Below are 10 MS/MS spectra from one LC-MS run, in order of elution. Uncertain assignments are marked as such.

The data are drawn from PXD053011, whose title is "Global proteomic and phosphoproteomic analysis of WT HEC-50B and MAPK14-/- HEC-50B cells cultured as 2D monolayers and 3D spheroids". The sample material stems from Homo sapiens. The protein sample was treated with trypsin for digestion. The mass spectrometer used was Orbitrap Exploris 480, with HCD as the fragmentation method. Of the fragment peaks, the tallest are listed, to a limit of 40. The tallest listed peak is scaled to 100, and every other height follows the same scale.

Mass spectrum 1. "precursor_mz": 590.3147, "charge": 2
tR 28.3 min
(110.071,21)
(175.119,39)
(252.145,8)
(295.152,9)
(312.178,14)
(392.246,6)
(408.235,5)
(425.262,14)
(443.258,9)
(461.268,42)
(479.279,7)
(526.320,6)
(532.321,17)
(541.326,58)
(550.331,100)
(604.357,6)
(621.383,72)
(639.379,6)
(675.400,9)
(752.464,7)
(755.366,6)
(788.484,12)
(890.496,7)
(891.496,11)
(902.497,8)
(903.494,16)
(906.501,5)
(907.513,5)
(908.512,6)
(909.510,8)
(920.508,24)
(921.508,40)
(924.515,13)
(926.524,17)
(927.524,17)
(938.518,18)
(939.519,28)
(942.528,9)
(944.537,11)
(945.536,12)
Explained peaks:
175.12: y1
312.18: y2
425.26: y3
621.38: y5
392.25: b1
755.37: b4
295.15: y2-NH3
408.24: y3-NH3
604.36: y5-NH3
461.27: b2-H3PO4
541.33: prec-H3PO4^2
110.07: imm(H)
Peptide candidates:
#1 (tmtpro)-SS(ph)PVLHR (99%)
Modifications: a TMTpro tag on the N-terminus and phosphorylation on S2 | Calculated mass: 1178.6134 Da | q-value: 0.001 | Protein: Drebrin (DBN1, Q16643) | Organism: Homo sapiens | Neutral mass: 1178.615 Da | Order not shown by the fragments: P3-V4

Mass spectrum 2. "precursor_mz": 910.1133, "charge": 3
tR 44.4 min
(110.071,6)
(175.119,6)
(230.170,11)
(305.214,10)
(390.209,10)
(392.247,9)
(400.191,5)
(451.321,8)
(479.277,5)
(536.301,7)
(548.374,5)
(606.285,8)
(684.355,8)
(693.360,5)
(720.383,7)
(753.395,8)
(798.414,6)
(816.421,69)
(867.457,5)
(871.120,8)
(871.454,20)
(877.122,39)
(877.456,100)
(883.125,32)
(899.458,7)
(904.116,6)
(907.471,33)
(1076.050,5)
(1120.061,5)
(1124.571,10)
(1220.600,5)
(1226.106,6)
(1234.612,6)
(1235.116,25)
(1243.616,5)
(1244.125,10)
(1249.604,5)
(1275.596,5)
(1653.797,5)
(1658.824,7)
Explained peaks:
175.12: y1
390.21: y4
606.29: y6
816.42: y8
392.25: b1
479.28: b2
536.30: b3
720.38: b5
753.40: b13^2
798.41: y8-H2O
899.46: y9-H3PO4
1124.57: y11-H3PO4
684.36: y13-H3PO4^2
1076.05: y22-H3PO4^2
907.47: b16-H3PO4^2
877.12: prec-H3PO4^3
904.12: prec-NH3^3
305.21: cleaved tag
877.46: prec-H3PO4^3 isotope
Peptide candidates:
#1 (tmtpro)-SSGPSLAGTAESRPQT(ph)PLSEASGR picked at isotope +1 (90%)
Modifications: a TMTpro tag on the N-terminus and phosphorylation on T16 | Calculated mass: 2726.3197 Da | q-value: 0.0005 | Protein: Striated muscle preferentially expressed protein kinase (SPEG, Q15772) | Organism: Homo sapiens | Neutral mass: 2727.318 Da (M+1 peak) | Order not shown by the fragments: P4-S5, L6-R13, P14-T16, P17-L18, S19-E20, A21-G23

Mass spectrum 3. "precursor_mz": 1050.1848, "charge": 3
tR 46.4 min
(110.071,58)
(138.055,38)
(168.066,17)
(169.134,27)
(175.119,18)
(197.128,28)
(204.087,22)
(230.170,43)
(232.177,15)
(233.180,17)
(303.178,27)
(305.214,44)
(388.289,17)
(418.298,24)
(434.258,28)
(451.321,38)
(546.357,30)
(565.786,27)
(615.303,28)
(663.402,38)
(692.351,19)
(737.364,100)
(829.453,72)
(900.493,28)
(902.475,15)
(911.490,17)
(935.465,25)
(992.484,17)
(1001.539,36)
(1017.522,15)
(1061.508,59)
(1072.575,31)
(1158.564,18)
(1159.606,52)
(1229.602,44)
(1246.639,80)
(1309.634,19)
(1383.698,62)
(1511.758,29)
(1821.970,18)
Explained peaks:
175.12: y1
829.45: y8
900.49: y9
1001.54: y10
1072.58: y11
1159.61: y12
1246.64: y13
1383.70: y14
692.35: y14^2
1511.76: y15
434.26: b1
737.36: b4
935.47: b6
992.48: b7
1061.51: b8-H3PO4
1158.56: b9-H3PO4
1229.60: b10-H3PO4
169.13: PV-CO internal
197.13: PV internal
110.07: imm(H)
305.21: cleaved tag
Peptide candidates:
#1 (tmtpro)-ESSEPTGS(ph)PAPVIQHSSATAPSNGLSVR picked at isotope +1 (99%)
Modifications: a TMTpro tag on the N-terminus and phosphorylation on S8 | Calculated mass: 3146.5206 Da | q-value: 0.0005 | Protein: Cyclic AMP-dependent transcription factor ATF-7 (ATF7, P17544) | Organism: Homo sapiens | Neutral mass: 3147.533 Da (M+1 peak) | Order not shown by the fragments: S2-E4, P5-T6, S8-I13, P21-V27

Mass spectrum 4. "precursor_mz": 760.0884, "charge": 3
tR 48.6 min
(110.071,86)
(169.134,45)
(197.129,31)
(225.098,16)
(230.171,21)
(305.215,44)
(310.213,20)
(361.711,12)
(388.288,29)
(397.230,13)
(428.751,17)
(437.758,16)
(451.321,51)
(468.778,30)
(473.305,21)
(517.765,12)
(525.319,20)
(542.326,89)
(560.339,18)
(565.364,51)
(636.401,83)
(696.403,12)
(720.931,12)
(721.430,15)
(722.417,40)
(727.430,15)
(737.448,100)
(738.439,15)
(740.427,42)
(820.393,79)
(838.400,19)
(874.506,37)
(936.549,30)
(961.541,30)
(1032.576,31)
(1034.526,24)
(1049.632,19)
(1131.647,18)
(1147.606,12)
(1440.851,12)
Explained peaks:
451.32: y1
565.36: y2
636.40: y3
737.45: y4
874.51: y5
437.76: y5^2
961.54: y6
1032.58: y7
1131.65: y8
1440.85: y11
720.93: y11^2
473.31: b2
838.40: b5
1034.53: b7
1147.61: b8
428.75: y5-H2O^2
542.33: b3-H3PO4
740.43: b5-H3PO4
820.39: b5-H2O
936.55: b7-H3PO4
1049.63: b8-H3PO4
722.42: b12-H3PO4^2
727.43: prec-H3PO4^3
169.13: PV-CO internal
197.13: PV internal
225.10: SH internal
310.21: PVI internal
110.07: imm(H)
305.22: cleaved tag
721.43: y11^2 isotope
Peptide candidates:
#1 (tmtpro)-PAS(ph)PTPVIVASHTANK(tmtpro) (90%)
#2 (tmtpro)-PASPT(ph)PVIVASHTANK(tmtpro) (10%)
Positional isomers that this scan does not fully resolve.
Modifications: a TMTpro tag on the N-terminus, phosphorylation on S3 and a TMTpro tag on K16 | Calculated mass: 2277.2379 Da | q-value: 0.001 | Protein: Coatomer subunit beta' (COPB2, P35606) | Organism: Homo sapiens | Neutral mass: 2277.243 Da | Order not shown by the fragments: P1-A2, S3-T5, P6-V7

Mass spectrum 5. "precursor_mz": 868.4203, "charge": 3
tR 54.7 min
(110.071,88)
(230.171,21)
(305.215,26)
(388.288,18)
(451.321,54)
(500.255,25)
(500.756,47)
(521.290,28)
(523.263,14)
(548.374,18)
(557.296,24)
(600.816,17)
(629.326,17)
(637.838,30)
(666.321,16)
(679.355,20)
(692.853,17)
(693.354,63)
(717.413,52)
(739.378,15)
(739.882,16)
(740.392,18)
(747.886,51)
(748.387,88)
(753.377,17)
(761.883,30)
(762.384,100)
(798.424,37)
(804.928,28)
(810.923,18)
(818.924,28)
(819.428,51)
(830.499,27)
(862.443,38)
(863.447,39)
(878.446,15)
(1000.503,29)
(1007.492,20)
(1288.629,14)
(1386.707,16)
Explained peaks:
451.32: y1
521.29: b2
717.41: b4
830.50: b5
1288.63: b9
878.45: y5-H3PO4
1007.49: y6-H3PO4
305.22: cleaved tag
Peptide candidates:
#1 (tmtpro)-SEPVINN(deam)DNPLES(ph)NDEK(tmtpro) (35%)
#2 (tmtpro)-SEPVINNDN(deam)PLES(ph)NDEK(tmtpro) (25%)
#3 (tmtpro)-SEPVIN(deam)NDNPLES(ph)NDEK(tmtpro) (20%)
Protein: Nuclear autoantigen Sp-100 (SP100, P23497) | Organism: Homo sapiens | Neutral mass: 2602.239 Da

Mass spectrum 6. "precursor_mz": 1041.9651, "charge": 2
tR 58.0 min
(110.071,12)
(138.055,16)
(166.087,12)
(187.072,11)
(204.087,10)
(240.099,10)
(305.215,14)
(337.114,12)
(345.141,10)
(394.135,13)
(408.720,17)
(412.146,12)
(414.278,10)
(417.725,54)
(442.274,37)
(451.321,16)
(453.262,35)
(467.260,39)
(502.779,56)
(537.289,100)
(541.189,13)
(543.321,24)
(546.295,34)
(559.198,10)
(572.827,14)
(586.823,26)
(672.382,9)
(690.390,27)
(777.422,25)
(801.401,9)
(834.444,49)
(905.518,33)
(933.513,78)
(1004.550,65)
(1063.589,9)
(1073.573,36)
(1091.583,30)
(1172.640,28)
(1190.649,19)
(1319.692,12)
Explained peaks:
166.09: y1
442.27: b1
543.32: b2
690.39: b3
777.42: b4
834.44: b5
933.51: b6
1004.55: b7
1091.58: b8
546.30: b8^2
1190.65: b9
1319.69: b10
672.38: b3-H2O
1073.57: b8-H2O
537.29: b8-H2O^2
1172.64: b9-H2O
586.82: b9-H2O^2
414.28: a1
905.52: a6
1063.59: a8
187.07: GE internal
345.14: SGEA internal
110.07: imm(H)
305.22: cleaved tag
Peptide candidates:
#1 (tmtpro)-HTFSGVASVES(ph)SSGEAF (35%)
#2 (tmtpro)-HTFSGVASVESS(ph)SGEAF (30%)
#3 (tmtpro)-HTFSGVASVESSS(ph)GEAF (25%)
Positional isomers that this scan does not fully resolve.
Protein: Alpha-2-HS-glycoprotein (AHSG, P12763) | Organism: Bos taurus | Neutral mass: 2081.916 Da

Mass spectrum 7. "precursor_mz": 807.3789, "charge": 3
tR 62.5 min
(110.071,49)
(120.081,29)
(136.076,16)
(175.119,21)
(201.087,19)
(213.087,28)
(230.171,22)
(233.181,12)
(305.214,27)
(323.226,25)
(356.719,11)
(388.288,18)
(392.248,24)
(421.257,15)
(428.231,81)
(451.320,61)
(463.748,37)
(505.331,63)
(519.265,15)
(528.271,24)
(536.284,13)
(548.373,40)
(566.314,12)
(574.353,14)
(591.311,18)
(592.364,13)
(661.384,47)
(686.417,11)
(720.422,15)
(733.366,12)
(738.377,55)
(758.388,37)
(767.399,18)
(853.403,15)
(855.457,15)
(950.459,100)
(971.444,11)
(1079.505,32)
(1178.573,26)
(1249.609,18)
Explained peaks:
175.12: y1
591.31: y5
738.38: y6
853.40: y7
950.46: y8
1079.51: y9
1178.57: y10
1249.61: y11
392.25: b1
505.33: b2
592.36: b3
971.44: b6
574.35: b3-H2O
661.38: b4-H3PO4
201.09: AE internal
213.09: PD internal
120.08: imm(F)
305.21: cleaved tag
Peptide candidates:
#1 (tmtpro)-SLSS(ph)PDAEAVEPDFSSIER (98%)
Modifications: a TMTpro tag on the N-terminus and phosphorylation on S4 | Calculated mass: 2419.1117 Da | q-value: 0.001 | Protein: Inverted formin-2 (INF2, Q27J81) | Organism: Homo sapiens | Neutral mass: 2419.115 Da | Order not shown by the fragments: S4-D6, A7-E8, S15-E18

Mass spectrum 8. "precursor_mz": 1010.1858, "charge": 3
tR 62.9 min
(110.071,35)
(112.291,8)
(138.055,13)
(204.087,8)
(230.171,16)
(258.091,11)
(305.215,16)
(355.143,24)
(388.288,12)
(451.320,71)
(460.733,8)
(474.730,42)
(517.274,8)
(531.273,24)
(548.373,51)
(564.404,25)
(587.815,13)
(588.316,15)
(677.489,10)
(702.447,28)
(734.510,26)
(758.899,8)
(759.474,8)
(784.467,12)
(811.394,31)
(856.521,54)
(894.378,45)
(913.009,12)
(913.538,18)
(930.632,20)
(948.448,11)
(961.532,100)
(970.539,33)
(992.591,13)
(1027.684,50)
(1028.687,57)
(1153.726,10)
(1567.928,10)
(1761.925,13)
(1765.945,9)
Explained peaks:
451.32: y1
548.37: y2
811.39: b5
948.45: b6
474.73: b6^2
531.27: b7^2
587.82: b8^2
110.07: imm(H)
305.22: cleaved tag
588.32: b8^2 isotope
Peptide candidates:
#1 (tmtpro)-TSSAC(cam)HILINNPINAC(cam)ELS(ph)PK(tmtpro) picked at isotope +1 (75%)
#2 (tmtpro)-TSSAC(cam)HILIN(deam)NPINAC(cam)ELS(ph)PK(tmtpro) (5%)
Either deamidation, or the instrument picked a heavier isotope.
Neutral mass: 3027.536 Da (M+1 peak)

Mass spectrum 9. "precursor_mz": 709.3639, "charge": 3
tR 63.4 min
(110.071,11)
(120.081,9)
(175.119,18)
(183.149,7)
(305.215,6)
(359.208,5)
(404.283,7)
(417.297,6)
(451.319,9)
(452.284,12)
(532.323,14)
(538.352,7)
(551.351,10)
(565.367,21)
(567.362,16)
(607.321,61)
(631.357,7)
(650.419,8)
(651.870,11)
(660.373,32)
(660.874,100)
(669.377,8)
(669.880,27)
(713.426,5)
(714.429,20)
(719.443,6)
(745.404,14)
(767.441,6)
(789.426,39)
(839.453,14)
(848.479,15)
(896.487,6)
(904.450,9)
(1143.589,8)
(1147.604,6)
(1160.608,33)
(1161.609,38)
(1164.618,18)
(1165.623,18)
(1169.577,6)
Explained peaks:
175.12: y1
567.36: y5
767.44: y7
896.49: y8
745.40: b4-H3PO4
305.22: cleaved tag
Peptide candidates:
#1 (tmtpro)-ELS(ph)EITTAEAEPVVPR picked at isotope +1 (60%)
#2 (tmtpro)-ELSEIT(ph)TAEAEPVVPR picked at isotope +1 (15%)
#3 (tmtpro)-ELSEITT(ph)AEAEPVVPR picked at isotope +1 (5%)
Positional isomers that this scan does not fully resolve.
Neutral mass: 2125.070 Da (M+1 peak)

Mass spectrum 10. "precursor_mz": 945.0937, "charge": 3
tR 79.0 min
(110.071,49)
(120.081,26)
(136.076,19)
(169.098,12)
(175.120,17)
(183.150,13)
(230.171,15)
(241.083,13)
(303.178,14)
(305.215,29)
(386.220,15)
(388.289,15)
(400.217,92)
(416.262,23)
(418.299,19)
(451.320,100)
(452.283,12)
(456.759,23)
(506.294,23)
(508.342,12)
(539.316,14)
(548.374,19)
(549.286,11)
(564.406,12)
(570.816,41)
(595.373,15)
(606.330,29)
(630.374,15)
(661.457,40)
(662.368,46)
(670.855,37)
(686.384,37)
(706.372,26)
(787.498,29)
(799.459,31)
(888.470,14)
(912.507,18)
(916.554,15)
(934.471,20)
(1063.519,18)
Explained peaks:
175.12: y1
303.18: y3
416.26: y4
934.47: y9
1063.52: y10
452.28: b1
539.32: b2
686.38: b3
120.08: imm(F)
305.22: cleaved tag
Peptide candidates:
#1 (tmtpro)-FSFLAS(ph)DTEEEEENSSMVLGAR picked at isotope +1 (75%)
#2 (tmtpro)-FSFLASDT(ph)EEEEENSSMVLGAR picked at isotope +1 (15%)
Positional isomers that this scan does not fully resolve.
Protein: Histone-lysine N-methyltransferase SETD1A (SETD1A, O15047) | Organism: Homo sapiens | Neutral mass: 2832.259 Da (M+1 peak)